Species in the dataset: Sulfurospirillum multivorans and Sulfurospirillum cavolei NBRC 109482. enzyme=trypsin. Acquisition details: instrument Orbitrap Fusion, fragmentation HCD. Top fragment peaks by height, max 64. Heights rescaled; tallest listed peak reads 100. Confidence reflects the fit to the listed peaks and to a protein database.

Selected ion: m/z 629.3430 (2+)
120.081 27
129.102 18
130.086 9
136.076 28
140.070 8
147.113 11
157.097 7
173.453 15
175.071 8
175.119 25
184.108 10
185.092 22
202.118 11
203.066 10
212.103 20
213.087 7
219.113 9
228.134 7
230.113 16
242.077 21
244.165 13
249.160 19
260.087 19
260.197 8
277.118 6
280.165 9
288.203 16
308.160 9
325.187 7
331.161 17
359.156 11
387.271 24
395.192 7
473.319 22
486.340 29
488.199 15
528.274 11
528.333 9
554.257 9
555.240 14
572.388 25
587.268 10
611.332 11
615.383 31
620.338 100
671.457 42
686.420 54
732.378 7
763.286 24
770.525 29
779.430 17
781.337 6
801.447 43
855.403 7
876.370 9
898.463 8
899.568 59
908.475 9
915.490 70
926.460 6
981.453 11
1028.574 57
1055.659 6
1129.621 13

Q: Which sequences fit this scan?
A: QTLNDAEVVIR
Assignment confidence: 0.99

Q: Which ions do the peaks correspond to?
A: 175.119 is y(1)+, 288.203 is y(2)+, 387.271 is y(3)+, 486.340 is y(4)+, 615.383 is y(5)+, 686.420 is y(6)+, 801.447 is y(7)+, 915.490 is y(8)+, 1028.574 is y(9)+, 1129.621 is y(10)+, 230.113 is b(2)+, 898.463 is y(8)-NH3+, 212.103 is b(2)-H2O+, 213.087 is b(2)-NH3+, 325.187 is b(3)-H2O+, 554.257 is b(5)-H2O+, 555.240 is b(5)-NH3+, 202.118 is a(2)+, 620.338 is precursor-H2O++, 228.134 is internal-LN

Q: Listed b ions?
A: b2.

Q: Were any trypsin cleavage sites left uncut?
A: Missed sites: 0.

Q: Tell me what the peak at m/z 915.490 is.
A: The signal at m/z 915.490 corresponds to y(8)+, namely the last 8 residues (NDAEVVIR), charge 1+.

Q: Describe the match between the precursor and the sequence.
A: Using the theoretical m/z of 629.3435, one obtains an error of -0.8 ppm.